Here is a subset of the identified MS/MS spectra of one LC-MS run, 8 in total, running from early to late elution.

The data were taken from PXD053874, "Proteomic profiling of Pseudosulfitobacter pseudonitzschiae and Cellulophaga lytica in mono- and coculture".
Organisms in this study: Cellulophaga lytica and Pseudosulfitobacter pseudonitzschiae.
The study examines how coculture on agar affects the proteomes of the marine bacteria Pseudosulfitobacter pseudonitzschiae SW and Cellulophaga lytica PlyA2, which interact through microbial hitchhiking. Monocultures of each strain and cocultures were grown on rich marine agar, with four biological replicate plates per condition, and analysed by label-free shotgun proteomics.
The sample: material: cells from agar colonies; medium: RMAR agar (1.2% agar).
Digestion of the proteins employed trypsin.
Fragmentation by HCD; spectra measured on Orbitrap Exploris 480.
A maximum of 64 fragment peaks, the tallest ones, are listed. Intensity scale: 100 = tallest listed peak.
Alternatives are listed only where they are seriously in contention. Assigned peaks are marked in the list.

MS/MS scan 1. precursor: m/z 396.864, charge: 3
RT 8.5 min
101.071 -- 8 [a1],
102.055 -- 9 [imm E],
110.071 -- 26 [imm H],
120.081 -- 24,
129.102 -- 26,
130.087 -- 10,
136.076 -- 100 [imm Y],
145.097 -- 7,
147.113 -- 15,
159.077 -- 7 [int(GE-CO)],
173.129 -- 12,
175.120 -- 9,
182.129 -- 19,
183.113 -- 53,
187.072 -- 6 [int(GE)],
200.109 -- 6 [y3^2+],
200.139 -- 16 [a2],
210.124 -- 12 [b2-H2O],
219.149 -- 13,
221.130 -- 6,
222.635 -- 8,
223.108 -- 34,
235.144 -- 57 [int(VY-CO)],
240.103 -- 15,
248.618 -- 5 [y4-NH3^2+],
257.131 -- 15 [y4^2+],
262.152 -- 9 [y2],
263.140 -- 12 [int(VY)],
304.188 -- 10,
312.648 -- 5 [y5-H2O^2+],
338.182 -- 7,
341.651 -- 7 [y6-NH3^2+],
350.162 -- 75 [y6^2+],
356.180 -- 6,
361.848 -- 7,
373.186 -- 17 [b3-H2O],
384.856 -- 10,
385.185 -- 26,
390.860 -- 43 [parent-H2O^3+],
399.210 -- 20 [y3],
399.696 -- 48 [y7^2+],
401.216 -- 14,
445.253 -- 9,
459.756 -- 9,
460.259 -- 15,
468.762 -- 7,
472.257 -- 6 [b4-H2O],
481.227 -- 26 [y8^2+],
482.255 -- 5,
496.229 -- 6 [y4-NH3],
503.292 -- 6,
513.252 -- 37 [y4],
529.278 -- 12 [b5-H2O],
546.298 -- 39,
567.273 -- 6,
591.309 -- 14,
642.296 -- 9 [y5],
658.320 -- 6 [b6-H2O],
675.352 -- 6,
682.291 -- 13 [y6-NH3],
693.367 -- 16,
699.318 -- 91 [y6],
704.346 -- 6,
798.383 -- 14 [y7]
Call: QVYVGENHRS (firm, 99%)
Modified residues: none; Protein's organism: Cellulophaga lytica

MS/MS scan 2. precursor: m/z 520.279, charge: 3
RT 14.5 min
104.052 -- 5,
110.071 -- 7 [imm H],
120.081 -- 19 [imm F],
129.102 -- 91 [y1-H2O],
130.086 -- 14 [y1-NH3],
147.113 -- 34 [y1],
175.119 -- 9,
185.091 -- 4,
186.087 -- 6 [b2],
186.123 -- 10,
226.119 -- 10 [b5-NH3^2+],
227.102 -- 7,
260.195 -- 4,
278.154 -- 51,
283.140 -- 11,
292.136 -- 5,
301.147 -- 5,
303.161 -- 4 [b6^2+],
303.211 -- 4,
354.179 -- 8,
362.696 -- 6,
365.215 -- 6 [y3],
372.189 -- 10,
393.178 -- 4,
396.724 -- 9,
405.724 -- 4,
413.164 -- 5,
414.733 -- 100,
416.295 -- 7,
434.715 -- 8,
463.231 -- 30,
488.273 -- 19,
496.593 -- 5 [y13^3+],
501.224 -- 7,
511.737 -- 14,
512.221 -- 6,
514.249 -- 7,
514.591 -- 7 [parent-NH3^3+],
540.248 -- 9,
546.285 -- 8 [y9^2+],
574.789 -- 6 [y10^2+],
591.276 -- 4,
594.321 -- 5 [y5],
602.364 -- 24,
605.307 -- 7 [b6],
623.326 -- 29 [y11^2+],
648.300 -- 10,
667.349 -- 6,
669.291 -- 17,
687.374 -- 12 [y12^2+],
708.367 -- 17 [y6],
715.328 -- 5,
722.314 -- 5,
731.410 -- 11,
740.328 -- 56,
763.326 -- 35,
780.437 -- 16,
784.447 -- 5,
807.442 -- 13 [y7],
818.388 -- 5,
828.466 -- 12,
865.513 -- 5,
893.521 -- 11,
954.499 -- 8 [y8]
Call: ANKPGHFVNTQFAK (firm, 99%)
Modified residues: none; Protein's organism: Cellulophaga lytica

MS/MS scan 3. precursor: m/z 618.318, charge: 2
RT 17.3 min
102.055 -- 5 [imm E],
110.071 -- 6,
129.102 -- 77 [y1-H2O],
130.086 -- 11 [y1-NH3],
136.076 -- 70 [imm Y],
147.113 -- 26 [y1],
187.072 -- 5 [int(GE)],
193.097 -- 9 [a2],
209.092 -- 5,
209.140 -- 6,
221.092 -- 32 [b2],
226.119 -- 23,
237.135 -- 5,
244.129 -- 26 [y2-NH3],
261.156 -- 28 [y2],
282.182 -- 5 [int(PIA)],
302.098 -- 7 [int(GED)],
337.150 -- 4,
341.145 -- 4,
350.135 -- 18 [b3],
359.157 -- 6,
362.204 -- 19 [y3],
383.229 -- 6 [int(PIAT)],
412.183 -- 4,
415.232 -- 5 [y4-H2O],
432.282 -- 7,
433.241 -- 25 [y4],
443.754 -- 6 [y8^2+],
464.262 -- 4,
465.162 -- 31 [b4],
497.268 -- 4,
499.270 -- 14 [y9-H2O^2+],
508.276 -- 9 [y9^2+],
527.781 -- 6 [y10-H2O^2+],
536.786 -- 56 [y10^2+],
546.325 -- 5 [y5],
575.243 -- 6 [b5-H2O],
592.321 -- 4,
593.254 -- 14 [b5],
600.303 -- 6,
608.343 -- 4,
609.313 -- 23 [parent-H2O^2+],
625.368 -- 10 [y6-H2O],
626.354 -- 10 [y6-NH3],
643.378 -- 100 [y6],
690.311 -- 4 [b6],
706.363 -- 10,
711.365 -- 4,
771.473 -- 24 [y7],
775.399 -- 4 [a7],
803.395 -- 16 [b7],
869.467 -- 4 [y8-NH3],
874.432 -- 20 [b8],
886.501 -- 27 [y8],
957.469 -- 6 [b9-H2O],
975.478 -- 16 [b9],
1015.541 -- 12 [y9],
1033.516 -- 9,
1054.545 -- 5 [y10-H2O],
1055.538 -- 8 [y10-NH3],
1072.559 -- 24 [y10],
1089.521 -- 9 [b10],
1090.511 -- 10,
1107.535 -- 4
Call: YGEDKPIATNK (firm, 99%)
Modified residues: none; Protein's organism: Cellulophaga lytica

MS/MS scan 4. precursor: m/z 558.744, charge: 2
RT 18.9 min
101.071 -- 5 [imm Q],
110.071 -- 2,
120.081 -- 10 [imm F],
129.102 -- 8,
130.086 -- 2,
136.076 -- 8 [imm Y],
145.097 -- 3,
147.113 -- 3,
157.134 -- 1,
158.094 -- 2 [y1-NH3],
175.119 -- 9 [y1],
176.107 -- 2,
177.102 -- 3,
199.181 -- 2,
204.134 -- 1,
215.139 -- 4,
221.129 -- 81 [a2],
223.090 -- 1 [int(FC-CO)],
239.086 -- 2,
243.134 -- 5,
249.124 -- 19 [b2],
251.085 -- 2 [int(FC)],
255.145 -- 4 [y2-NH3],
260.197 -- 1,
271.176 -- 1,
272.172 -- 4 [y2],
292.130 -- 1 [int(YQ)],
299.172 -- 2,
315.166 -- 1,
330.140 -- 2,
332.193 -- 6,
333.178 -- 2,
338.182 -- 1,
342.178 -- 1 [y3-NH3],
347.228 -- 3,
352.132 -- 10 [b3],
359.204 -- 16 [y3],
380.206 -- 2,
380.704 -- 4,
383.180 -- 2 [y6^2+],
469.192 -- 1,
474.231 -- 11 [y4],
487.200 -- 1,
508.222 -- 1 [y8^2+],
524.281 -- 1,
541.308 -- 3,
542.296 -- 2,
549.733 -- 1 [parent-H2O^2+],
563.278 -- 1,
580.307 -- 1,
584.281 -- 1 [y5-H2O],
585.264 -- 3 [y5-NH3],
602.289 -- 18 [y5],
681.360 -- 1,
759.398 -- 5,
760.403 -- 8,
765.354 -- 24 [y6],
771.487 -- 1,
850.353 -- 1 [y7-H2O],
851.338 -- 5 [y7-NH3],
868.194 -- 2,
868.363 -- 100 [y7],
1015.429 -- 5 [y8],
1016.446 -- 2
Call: TFCYQDSPR (good, 90%)
Protein's organism: Cellulophaga lytica

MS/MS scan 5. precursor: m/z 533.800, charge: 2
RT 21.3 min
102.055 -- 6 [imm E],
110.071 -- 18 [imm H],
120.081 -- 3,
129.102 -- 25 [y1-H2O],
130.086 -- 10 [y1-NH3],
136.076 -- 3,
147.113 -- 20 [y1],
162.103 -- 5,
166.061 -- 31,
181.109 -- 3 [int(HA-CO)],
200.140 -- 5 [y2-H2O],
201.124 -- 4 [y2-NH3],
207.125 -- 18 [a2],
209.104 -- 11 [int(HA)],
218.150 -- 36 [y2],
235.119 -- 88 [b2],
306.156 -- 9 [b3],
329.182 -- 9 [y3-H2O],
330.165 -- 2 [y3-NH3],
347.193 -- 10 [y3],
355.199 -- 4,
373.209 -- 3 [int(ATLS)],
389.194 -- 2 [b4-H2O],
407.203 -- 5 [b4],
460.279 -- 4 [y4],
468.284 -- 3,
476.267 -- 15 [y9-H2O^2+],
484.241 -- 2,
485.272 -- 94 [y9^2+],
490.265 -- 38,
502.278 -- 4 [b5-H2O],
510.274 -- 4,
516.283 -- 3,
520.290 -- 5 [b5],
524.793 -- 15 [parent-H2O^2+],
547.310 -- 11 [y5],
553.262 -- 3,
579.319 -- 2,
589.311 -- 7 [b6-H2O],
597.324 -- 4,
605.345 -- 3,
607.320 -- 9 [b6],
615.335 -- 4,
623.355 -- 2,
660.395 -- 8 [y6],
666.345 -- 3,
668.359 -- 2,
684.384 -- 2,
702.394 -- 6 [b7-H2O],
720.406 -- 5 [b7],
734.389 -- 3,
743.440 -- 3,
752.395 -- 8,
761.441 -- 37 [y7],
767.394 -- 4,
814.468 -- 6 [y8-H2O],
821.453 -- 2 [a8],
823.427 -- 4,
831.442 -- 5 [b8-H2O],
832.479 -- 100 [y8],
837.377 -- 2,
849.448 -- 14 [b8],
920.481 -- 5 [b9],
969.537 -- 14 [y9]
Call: PHATLSIEAK (firm, 99%)
Modified residues: none; Protein's organism: Cellulophaga lytica

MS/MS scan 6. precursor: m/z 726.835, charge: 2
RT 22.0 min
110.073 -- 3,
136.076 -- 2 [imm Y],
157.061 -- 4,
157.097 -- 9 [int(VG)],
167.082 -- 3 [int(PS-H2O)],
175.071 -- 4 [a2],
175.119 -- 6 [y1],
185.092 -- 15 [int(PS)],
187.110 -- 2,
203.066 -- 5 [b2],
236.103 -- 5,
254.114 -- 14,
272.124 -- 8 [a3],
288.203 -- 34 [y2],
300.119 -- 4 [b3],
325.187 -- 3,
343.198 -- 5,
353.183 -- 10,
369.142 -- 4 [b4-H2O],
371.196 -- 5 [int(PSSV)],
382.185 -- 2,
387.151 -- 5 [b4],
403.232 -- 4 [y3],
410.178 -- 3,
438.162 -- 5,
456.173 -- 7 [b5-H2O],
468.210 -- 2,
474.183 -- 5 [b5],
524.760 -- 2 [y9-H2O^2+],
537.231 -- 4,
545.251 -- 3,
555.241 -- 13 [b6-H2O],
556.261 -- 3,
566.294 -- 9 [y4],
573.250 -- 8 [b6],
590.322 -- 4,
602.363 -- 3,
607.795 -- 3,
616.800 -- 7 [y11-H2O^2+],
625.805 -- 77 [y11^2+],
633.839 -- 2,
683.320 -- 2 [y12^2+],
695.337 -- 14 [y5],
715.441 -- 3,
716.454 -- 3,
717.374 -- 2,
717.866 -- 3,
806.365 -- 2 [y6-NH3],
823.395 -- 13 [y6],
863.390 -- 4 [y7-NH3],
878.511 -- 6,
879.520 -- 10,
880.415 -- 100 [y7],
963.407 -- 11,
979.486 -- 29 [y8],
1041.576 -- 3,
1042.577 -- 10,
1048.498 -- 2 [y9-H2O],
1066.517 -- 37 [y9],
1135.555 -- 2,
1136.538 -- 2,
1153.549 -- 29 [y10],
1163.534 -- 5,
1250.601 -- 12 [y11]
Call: SDPSSVGQEYDLR (firm, 99%)
Modified residues: none; Protein's organism: Cellulophaga lytica

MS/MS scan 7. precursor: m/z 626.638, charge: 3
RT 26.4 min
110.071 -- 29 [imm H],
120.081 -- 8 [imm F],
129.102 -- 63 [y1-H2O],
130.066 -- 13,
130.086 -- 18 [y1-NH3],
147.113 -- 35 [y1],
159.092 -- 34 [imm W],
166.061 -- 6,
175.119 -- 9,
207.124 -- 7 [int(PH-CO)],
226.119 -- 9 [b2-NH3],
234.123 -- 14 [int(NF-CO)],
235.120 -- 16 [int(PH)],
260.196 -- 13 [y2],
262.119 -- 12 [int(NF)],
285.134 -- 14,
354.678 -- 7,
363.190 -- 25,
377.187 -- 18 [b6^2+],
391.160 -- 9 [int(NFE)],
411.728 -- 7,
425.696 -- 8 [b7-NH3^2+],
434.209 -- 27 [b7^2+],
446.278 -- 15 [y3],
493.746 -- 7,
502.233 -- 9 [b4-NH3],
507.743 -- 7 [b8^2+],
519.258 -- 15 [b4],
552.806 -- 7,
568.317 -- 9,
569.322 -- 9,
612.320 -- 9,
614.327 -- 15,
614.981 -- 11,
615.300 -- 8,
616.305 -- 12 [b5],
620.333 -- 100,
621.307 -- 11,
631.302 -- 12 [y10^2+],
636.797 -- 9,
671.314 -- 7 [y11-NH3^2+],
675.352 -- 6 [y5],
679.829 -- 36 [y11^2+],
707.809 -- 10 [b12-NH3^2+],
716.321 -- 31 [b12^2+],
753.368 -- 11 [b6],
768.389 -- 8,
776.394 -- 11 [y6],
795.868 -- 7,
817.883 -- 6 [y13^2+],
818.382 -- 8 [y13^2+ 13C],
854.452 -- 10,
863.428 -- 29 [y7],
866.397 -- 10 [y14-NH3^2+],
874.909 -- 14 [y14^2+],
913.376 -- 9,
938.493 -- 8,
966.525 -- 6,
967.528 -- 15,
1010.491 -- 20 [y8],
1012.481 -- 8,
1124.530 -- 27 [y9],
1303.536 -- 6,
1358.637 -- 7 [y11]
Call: KNFEPHNFSTNDWIK via the M+1 peak (firm, 99%)
Modified residues: none; Protein's organism: Cellulophaga lytica

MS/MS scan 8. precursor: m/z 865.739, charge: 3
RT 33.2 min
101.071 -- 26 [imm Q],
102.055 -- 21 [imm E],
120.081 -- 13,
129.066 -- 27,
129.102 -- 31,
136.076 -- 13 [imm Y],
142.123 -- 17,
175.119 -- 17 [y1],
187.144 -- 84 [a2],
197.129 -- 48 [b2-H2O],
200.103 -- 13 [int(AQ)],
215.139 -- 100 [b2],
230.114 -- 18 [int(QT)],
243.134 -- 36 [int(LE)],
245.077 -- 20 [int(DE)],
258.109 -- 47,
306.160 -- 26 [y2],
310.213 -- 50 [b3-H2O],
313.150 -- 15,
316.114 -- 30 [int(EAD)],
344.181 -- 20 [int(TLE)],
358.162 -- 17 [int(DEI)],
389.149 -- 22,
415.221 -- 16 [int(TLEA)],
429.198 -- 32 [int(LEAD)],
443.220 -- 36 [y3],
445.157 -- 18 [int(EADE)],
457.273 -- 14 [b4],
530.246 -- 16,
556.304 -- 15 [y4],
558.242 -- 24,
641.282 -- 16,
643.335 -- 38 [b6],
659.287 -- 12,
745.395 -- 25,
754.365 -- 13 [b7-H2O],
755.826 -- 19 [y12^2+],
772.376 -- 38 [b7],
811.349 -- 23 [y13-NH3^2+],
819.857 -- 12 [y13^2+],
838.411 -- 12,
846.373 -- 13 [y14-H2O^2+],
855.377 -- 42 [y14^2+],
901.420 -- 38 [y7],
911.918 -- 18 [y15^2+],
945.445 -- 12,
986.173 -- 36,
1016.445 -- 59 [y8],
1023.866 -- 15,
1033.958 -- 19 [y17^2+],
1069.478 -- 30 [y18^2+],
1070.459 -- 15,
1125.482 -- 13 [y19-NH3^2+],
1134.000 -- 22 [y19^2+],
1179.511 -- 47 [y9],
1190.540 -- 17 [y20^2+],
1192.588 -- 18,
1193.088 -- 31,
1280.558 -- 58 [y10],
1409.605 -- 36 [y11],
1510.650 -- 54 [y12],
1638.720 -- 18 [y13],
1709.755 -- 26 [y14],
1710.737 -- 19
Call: ITLEADEIAQTETYDEESLHMR via the M+1 peak (firm, 99%)
Modified residues: none; Protein's organism: Cellulophaga lytica